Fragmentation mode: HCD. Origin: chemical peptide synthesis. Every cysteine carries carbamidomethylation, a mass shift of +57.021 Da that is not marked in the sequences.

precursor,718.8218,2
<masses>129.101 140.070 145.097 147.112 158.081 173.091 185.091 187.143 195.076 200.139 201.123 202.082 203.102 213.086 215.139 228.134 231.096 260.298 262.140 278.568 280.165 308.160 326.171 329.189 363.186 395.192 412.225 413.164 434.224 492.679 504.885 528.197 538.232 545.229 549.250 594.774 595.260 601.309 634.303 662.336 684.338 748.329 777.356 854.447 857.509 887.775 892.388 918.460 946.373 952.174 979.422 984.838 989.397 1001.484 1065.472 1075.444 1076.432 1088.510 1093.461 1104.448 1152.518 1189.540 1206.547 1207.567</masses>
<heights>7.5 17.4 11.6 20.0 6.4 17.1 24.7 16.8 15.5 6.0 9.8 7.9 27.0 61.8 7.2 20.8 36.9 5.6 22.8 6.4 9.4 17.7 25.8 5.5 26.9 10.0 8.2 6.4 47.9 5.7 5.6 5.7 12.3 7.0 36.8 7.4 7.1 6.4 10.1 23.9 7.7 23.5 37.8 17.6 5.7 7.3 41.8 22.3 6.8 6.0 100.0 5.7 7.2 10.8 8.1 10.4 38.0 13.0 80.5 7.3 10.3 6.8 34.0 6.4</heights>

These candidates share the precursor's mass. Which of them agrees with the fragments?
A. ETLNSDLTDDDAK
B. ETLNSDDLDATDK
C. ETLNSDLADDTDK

B, which is ETLNSDDLDATDK. Matched ions (b and y): 8 for A, 12 for B and 9 for C.

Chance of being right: 99%
Explained peaks: 129.101 y1-H2O, 145.097 internal AT-CO, 147.112 y1, 173.091 internal AT, 187.143 internal TL-CO, 200.139 internal LN-CO, 202.082 internal NS, 203.102 a2, 213.086 b2-H2O, 215.139 internal TL, 228.134 internal LN, 231.096 b2, 262.140 y2, 326.171 b3-H2O, 363.186 y3, 434.224 y4, 538.232 y10-H2O^2, 549.250 y5, 594.774 y11-H2O^2, 595.260 y11-NH3^2, 662.336 y6, 777.356 y7, 892.388 y8, 979.422 y9, 1075.444 y10-H2O, 1076.432 y10-NH3, 1093.461 y10, 1206.547 y11